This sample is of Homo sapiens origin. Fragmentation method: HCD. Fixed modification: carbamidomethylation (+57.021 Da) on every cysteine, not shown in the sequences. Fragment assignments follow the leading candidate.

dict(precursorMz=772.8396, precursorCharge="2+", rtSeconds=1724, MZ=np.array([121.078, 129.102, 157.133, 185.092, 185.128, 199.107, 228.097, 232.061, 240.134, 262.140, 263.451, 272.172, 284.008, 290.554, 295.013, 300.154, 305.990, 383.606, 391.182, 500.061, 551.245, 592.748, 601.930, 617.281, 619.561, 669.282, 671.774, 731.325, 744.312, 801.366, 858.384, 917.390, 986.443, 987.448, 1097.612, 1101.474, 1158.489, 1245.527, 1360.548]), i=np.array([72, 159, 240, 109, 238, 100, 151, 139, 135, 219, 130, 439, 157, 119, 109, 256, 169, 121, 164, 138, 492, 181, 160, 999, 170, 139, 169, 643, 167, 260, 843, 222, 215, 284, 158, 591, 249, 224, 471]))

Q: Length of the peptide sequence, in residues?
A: The peptide has 16 residues.

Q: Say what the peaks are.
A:
y5 617.281
y8 858.384
y11 1101.474
y11++ 551.245
y14 1360.548
y7 801.366
b3 300.154
y12 1158.489
a2 157.133
b2 185.128
y13 1245.527
y2 262.140
y10 986.443
y14-H2O++ 671.774
b9 744.312
y3 391.182
b8-H2O 669.282
int(PS) 185.092

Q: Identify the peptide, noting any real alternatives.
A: LADSGDGAGPSPEEKD
Certainty: 0.99
Alternative assignments: none close

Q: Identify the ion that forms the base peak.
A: The peak at m/z 617.281 is assigned to y5, which represents the last 5 residues (PEEKD), charge 1+.

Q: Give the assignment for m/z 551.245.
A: m/z 551.245 is identified as y11++, representing the last 11 residues (DGAGPSPEEKD), charge 2+.